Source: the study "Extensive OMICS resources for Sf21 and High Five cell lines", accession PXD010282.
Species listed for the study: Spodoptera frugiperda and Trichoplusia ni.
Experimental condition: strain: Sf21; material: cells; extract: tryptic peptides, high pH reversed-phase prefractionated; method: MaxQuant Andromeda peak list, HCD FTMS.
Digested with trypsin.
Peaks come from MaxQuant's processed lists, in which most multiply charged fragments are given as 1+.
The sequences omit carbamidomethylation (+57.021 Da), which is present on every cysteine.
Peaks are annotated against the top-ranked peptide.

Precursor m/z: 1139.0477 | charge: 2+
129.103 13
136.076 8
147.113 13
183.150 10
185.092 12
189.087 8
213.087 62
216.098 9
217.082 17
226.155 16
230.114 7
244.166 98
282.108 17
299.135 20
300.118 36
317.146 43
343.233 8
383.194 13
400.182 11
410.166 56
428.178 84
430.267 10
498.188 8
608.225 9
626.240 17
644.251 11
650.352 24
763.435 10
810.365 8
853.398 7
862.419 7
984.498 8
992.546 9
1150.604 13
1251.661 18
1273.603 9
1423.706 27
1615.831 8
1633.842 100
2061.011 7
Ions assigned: 147.113 y1 +K; 244.166 y2 +P; 343.233 y3 +V; 430.267 y4 +S; 650.352 y6 +GY; 763.435 y7 +L; 992.546 y9 +TQ; 1150.604 y11 +GT; 1251.661 y12 +T; 1423.706 y14 +GD; 1633.842 y16 +PL; 2061.011 y20; 217.082 b2 +SE; 644.251 b6; 129.103 y1-H2O; 226.155 y2-H2O; 1615.831 y16-H2O; 498.188 b5-H2O; 626.240 b6-H2O; 189.087 a2; 185.092 int(PD-CO); 213.087 int(PD); 216.098 int(SQ); 230.114 int(TQ); 282.108 int(PDS-H2O); 300.118 int(PDS); 383.194 int(PLGD); 428.178 int(PDSQ); 136.076 immonium Y
First choice: SEPDSQPLGDTGTTQLGYSVPK, probability 0.99
Modified residues: none | Chemical formula: C97H153N25O38 | Error: +0.0 ppm | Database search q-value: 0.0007